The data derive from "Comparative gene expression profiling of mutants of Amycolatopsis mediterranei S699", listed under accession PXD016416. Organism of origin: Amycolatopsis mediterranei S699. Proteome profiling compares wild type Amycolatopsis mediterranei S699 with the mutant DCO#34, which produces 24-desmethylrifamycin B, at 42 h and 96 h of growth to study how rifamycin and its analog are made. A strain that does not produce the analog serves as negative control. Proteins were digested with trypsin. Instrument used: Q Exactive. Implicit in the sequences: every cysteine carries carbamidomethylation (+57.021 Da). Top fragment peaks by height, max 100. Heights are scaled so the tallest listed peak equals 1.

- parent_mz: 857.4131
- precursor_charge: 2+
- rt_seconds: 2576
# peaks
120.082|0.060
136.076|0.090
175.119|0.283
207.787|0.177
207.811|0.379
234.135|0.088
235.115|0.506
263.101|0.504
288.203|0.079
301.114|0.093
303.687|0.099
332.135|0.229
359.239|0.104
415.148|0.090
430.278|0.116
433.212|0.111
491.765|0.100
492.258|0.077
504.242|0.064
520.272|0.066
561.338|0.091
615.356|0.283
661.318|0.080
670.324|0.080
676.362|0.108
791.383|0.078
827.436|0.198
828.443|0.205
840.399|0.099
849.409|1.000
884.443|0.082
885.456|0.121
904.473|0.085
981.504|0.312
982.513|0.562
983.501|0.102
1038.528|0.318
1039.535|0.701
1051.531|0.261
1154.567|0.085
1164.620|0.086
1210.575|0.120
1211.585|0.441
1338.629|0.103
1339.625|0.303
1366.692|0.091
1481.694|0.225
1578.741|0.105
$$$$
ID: DFLGAGDGPGPDGQAALR - 99%
Mass error: -0.1 ppm
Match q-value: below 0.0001
Protein: NADH-dependent dihydrogenase (RAM_03140, A0A9R0U632)
Position in protein: 218-235
Taxon: Amycolatopsis mediterranei
Order not shown by the fragments: D1-F2, G6-D7, P11-D12, G13-Q14
Identified fragments:
| m/z | ion |
|---|---|
| 120.082 | Imm-F |
| 175.119 | y1 |
| 263.101 | b2 |
| 288.203 | y2 |
| 301.114 | int(DGQ) |
| 359.239 | y3 |
| 430.278 | y4 |
| 433.212 | b4 |
| 504.242 | b5 |
| 615.356 | y6 |
| 661.318 | y15-NH3++ |
| 791.383 | y17-NH3++ |
| 827.436 | y8 |
| 828.443 | y8 iso1 |
| 884.443 | y9 |
| 981.504 | y10 |
| 1038.528 | y11 |
| 1210.575 | y13 |
| 1338.629 | y15 |